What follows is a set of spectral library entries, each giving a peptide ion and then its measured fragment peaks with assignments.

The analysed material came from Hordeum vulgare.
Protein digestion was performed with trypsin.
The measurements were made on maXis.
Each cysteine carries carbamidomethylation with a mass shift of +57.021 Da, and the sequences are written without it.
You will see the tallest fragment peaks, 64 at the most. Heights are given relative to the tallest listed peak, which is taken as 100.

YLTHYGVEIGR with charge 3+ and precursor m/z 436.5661
<266.163, 11>
<273.136, 20> [internal-HY-CO]
<276.165, 14>
<284.175, 9>
<286.143, 7> [internal-GVE]
<290.163, 11>
<301.131, 15> [internal-HY]
<308.173, 13>
<316.178, 7>
<320.165, 4>
<328.198, 11> [y3-NH3]
<334.188, 16> [internal-LTH-H2O]
<340.142, 5>
<345.227, 62> [y3]
<352.201, 26> [internal-LTH]
<358.156, 6>
<369.185, 5>
<371.231, 8>
<379.209, 5>
<386.150, 6>
<402.180, 24> [internal-THY]
<405.211, 20>
<407.245, 4>
<417.256, 5>
<421.210, 4>
<438.224, 7>
<454.279, 19>
<456.255, 15> [y4-H2O]
<457.232, 5>
<458.312, 7>
<459.202, 7> [internal-THYG]
<465.745, 10> [y8++]
<469.249, 4>
<471.331, 15>
<474.270, 81> [y4]
<474.324, 5>
<481.318, 5>
<487.269, 11> [a4]
<497.253, 6> [b4-H2O]
<499.326, 21>
<507.308, 5>
<515.263, 7> [b4]
<516.242, 7>
<516.269, 12> [y9++]
<530.276, 12>
<534.255, 29>
<536.299, 6>
<551.299, 5>
<553.347, 13>
<558.270, 6>
<571.394, 6>
<572.282, 5>
<573.338, 16> [y5]
<584.413, 8>
<612.338, 9>
<612.410, 13>
<622.333, 9>
<624.387, 7>
<630.361, 100> [y6]
<687.321, 5>
<697.320, 33>
<735.349, 11> [b6]
<775.404, 7>
<793.424, 85> [y7]
How sure: secure

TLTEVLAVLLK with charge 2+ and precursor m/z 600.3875
<267.171, 20>
<276.130, 15>
<278.258, 18>
<284.199, 81> [internal-VLA]
<287.181, 15>
<293.246, 18>
<295.278, 16>
<297.642, 17>
<298.178, 16> [b3-H2O]
<311.132, 18>
<312.156, 45>
<312.252, 19>
<316.190, 17> [b3]
<324.196, 15>
<330.164, 38>
<338.195, 21>
<342.206, 18> [internal-EVL]
<346.195, 26>
<352.263, 21>
<355.269, 24>
<367.210, 20>
<369.226, 16>
<370.158, 15>
<372.198, 51>
<373.283, 80> [y3]
<381.223, 16>
<386.174, 20>
<391.231, 18>
<397.283, 39> [internal-LAVL]
<401.207, 19>
<408.359, 14>
<409.210, 19>
<425.237, 17>
<427.217, 21> [b4-H2O]
<435.172, 22>
<442.295, 16>
<445.228, 16> [b4]
<451.257, 19>
<470.302, 32>
<472.352, 38> [y4]
<496.279, 20>
<496.355, 17>
<511.285, 17>
<514.287, 39>
<515.223, 14>
<526.258, 14>
<526.289, 15> [b5-H2O]
<542.336, 14>
<543.390, 88> [y5]
<578.338, 20>
<580.290, 14>
<583.386, 27>
<598.339, 36>
<613.363, 37>
<625.388, 28>
<656.473, 94> [y6]
<708.437, 23>
<710.417, 15> [b7-H2O]
<713.467, 27>
<726.447, 16>
<755.541, 100> [y7]
<841.479, 19>
<884.584, 43> [y8]
<985.639, 69> [y9]
How sure: secure

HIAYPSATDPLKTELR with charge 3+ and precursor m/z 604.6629
<251.152, 18> [b2]
<288.205, 82> [y2]
<304.179, 49> [b3-H2O]
<307.175, 12>
<322.189, 40> [b3]
<326.170, 10> [b6-H2O++]
<327.240, 18>
<343.236, 9> [internal-LKT]
<346.132, 10>
<347.189, 10>
<369.150, 10>
<380.243, 10> [y6++]
<395.194, 13>
<400.163, 15>
<411.229, 10>
<414.244, 13>
<417.244, 20> [y3]
<428.770, 74> [y7++]
<447.753, 26>
<452.249, 9>
<454.191, 9>
<457.255, 32>
<470.335, 11>
<472.206, 36> [internal-PSATD]
<474.309, 12>
<485.254, 100> [b4]
<486.284, 12> [y8++]
<514.248, 14>
<515.328, 15>
<518.298, 61> [y4]
<522.323, 9>
<536.812, 10> [y9++]
<551.320, 9>
<563.285, 11>
<577.309, 9>
<597.833, 10>
<598.371, 11>
<608.363, 12>
<614.357, 42>
<623.367, 17>
<629.376, 36> [y5-NH3]
<635.266, 10>
<646.348, 12>
<646.391, 73> [y5]
<651.333, 27> [b6-H2O]
<664.368, 43> [y12++]
<669.343, 12> [b6]
<679.321, 11>
<682.358, 10>
<706.312, 13>
<725.314, 14>
<727.439, 14>
<736.452, 10>
<740.380, 14> [b7]
<745.894, 16> [y13++]
<759.478, 24> [y6]
<781.420, 19> [y14++]
<810.415, 12>
<837.958, 11> [y15++]
<856.532, 74> [y7]
<894.499, 19>
<923.464, 11>
<956.451, 28> [b9]
<971.561, 13> [y8]
How sure: secure